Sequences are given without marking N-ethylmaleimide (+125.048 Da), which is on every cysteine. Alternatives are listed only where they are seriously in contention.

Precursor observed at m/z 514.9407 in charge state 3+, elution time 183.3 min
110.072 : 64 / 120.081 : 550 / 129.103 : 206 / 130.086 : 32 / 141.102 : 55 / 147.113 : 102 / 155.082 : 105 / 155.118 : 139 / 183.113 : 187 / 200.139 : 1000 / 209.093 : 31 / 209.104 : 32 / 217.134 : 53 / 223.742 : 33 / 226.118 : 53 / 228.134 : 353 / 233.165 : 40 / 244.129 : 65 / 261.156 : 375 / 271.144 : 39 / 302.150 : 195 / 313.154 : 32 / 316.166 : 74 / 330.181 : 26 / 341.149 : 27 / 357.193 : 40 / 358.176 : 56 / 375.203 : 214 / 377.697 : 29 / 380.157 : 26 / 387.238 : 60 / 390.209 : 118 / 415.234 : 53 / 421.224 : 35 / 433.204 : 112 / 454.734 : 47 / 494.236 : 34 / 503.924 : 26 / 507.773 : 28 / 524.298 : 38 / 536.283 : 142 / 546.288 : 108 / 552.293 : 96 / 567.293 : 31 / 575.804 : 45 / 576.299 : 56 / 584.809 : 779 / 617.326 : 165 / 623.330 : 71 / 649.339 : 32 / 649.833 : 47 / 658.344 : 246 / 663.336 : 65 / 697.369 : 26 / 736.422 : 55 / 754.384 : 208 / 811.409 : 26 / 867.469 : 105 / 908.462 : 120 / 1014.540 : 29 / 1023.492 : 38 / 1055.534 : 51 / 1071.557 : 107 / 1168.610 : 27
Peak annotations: 147.113 y1, 261.156 y2, 433.204 y4, 546.288 y5, 617.326 y6, 754.384 y7, 377.697 y7(2+), 867.469 y8, 1014.540 y9, 507.773 y9(2+), 1071.557 y10, 536.283 y10(2+), 1168.610 y11, 584.809 y11(2+), 390.209 y11(3+), 658.344 y12(2+), 228.134 b2, 375.203 b3, 129.103 y1-H2O, 130.086 y1-NH3, 244.129 y2-NH3, 576.299 y11-NH3(2+), 649.339 y12-H2O(2+), 649.833 y12-NH3(2+), 357.193 b3-H2O, 358.176 b3-NH3, 575.804 b11-NH3(2+), 200.139 a2, 155.082 internal PG, 209.104 internal HA, 302.150 internal FPG, 415.234 internal LFPG, 552.293 internal PGFLH, 623.330 internal PGFLHA, 110.072 Imm-H, 120.081 Imm-F
Top hit: NLFPGFLHALGDNK
Est. probability: 0.99
PTMs: none | Formula: C72H107N19O19 | Calculated monoisotopic mass: 1541.7991 Da | Precursor mass error: +0.8 ppm | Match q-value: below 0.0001

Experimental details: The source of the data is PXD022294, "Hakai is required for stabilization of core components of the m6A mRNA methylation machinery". Material from Drosophila melanogaster was analysed. Sample conditions: strain: S2R+; material: cells; genotype: control knockdown (lacZ dsRNA). The digestion used trypsin. Measured on Q Exactive Plus (HCD).